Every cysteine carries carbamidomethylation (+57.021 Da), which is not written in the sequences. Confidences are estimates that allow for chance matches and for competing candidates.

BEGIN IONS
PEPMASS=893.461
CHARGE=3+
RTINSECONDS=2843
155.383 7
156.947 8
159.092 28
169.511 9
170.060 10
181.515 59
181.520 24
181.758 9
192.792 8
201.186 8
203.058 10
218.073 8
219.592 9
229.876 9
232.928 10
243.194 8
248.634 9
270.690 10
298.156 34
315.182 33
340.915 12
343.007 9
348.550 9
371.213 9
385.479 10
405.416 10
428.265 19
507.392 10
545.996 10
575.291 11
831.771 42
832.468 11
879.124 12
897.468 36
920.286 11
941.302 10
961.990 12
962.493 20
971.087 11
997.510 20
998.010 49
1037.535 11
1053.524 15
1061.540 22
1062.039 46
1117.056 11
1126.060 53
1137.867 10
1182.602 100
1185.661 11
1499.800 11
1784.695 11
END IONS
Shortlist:
1) WKLEQAEGVYASAQREPLGAGYVR [fairly high, 90%]
Molecular formula: C120H184N34O36 | Protein: EFHB C-terminal EF-hand domain-containing protein (CHLRE_18g749947v5, A0A2K3CNK8) | Species: Chlamydomonas reinhardtii | Neutral mass: 2677.361 Da | Stretches of unproven order: W1-K2, G8-E16, P17-R24
Matched peaks: 1182.60 y22++, 1126.06 y21++, 1062.04 y20++ 13C, 897.47 y17++, 298.16 b2-NH3+, 315.18 b2+, 159.09 imm. W, 1061.54 y20++, 962.49 y18++ 13C, 997.51 y19++, 428.27 b3+, 961.99 y18++, 832.47 y8+, 1117.06 y21-H2O++

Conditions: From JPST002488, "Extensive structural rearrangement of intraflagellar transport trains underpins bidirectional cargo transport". The sample was sourced from Chlamydomonas reinhardtii. Conditions of this sample: strain: CC-4422 (dhc1b-3, mt+); genotype: dhc1b-3 temperature-sensitive dynein-2 heavy chain mutant; material: cilia; treatment: 34 °C for 10 hours, in situ DSSO cross-linking; medium: Tris-acetate-phosphate (TAP); extract: DSSO cross-linked peptides, size exclusion chromatography fraction; fraction: SEC C4. The digestion used trypsin. The instrument used was Orbitrap Eclipse.